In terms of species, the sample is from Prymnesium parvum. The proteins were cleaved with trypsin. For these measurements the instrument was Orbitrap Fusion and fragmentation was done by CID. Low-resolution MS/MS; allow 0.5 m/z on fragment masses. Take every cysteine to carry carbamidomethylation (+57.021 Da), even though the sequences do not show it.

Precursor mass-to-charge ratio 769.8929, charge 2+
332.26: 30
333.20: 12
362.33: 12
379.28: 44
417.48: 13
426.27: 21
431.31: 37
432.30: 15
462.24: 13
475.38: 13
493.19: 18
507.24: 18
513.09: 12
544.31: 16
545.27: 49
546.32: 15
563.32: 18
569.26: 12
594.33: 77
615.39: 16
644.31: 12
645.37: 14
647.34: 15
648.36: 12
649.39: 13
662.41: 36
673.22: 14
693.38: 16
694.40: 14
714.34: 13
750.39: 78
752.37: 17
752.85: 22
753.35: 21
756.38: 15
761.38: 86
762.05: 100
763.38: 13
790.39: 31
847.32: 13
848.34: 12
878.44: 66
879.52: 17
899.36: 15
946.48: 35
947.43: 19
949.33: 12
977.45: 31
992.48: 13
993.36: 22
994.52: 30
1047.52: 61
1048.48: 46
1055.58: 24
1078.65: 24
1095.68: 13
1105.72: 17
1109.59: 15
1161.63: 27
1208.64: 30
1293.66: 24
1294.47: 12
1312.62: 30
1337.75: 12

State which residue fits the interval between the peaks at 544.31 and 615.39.
A difference of 71.08 is observed; it matches alanine (A), residue mass 71.04.

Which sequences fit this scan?
FVNTGEEFALVQGK (99%)

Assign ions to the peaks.
332.26 y3
431.31 y4
462.24 b4
544.31 y5
615.39 y6
761.38 parent-18(2+)
977.45 b9-18
1161.63 y11-17

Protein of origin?
UTP--glucose-1-phosphate uridylyltransferase (AB1Y20_019227, A0AB34JU16), residues 496 to 509.

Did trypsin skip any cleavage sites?
Count: 0.

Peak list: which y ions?
y3, y4, y5 and y6.